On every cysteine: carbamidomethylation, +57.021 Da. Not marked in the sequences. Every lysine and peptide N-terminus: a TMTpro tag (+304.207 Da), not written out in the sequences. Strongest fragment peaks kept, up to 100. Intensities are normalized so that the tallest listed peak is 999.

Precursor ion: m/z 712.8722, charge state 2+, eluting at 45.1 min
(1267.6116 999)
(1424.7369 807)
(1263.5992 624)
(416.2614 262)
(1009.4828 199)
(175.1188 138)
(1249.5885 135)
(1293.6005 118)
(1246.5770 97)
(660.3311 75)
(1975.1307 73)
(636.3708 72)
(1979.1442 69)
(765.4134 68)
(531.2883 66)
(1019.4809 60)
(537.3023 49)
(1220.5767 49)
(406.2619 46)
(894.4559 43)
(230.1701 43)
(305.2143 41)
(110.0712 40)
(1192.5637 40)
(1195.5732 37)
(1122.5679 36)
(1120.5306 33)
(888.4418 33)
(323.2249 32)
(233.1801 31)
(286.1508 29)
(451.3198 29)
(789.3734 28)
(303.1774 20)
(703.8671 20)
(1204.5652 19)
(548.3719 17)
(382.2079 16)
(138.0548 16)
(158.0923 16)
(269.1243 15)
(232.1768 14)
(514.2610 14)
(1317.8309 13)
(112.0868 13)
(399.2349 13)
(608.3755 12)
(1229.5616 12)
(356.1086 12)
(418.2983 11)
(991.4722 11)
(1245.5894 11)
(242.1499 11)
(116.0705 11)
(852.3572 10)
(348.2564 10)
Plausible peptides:
1. TMVEEDLQR (confident, 99%)
Monoisotopic mass: 1423.7302 Da
Precursor mass error: -0.2 ppm
Intensity explained: 45%
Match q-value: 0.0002
Protein match: Golgin A3 (Golga3, D3ZLD5)
Species: Rattus norvegicus
Residues the ladder does not order: none
Fragment annotation: 112.09: imm(R-NH3), 158.09: y1-NH3, 175.12: y1, 286.15: y2-NH3, 303.18: y2, 305.21: intact tag, 399.23: y3-NH3, 406.26: b1, 416.26: y3, 514.26: y4-NH3, 531.29: y4, 537.30: b2, 608.38: a3, 636.37: b3, 660.33: y5, 703.87: prec-H2O²⁺, 765.41: b4, 789.37: y6, 888.44: y7, 894.46: b5, 991.47: b6-H2O, 1009.48: b6, 1019.48: y8, 1122.57: b7, 1424.74: prec

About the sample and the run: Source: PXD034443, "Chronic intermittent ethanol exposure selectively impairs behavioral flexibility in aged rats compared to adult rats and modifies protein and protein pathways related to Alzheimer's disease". Organism of origin: Rattus norvegicus. The sample: material: hippocampus; time: aged (70 weeks old at start); tmt mix: ethanol gavage and water gavage rats; fraction: 10. Protease: trypsin. The measurements were made on Q Exactive HF.